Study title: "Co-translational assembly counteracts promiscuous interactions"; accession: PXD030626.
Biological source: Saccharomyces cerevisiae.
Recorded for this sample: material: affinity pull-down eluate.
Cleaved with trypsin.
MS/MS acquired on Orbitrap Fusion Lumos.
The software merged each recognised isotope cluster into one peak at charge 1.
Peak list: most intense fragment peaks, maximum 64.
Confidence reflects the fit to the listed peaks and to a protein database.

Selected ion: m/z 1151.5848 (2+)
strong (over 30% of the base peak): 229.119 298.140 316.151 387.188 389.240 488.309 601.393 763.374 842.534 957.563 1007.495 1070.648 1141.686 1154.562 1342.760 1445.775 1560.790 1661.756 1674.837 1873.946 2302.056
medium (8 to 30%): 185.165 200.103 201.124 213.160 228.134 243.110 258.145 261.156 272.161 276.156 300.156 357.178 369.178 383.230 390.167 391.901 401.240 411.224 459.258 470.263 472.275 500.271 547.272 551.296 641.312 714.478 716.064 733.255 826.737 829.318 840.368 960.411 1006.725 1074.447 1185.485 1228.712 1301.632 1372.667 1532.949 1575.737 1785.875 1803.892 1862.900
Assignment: IDSLAQNDCNSALDQLLVLEK
Probability correct: 99%
PTMs: none; Monoisotopic mass: 2301.1522 Da; Error: +1.2 ppm; Matched intensity: 66%; Backbone bonds with an ion: 18 of 20; Precursor neutral mass: 2301.155 Da; Stretches of unproven order: I1-D2, E20-K21
Fragment assignments: 185.165 internal-LV-CO; 200.103 internal-AQ; 201.124 a2; 213.160 internal-LV; 229.119 b2; 243.110 internal-QN; 258.145 y2-H2O; 272.161 internal-SLA; 276.156 y2; 298.140 b3-H2O; 300.156 internal-ALD; 316.151 b3; 357.178 internal-LDQ; 387.188 internal-DSLA; 389.240 y3; 411.224 b4-H2O; 470.263 internal-LDQL; 472.275 a5; 488.309 y4; 500.271 b5; 601.393 y5; 714.478 y6; 840.368 b8-NH3; 842.534 y7; 957.563 y8; 960.411 b9; 1070.648 y9; 1074.447 b10; 1141.686 y10; 1228.712 y11; 1342.760 y12; 1445.775 y13; 1560.790 y14; 1674.837 y15; 1785.875 y16-NH3; 1873.946 y17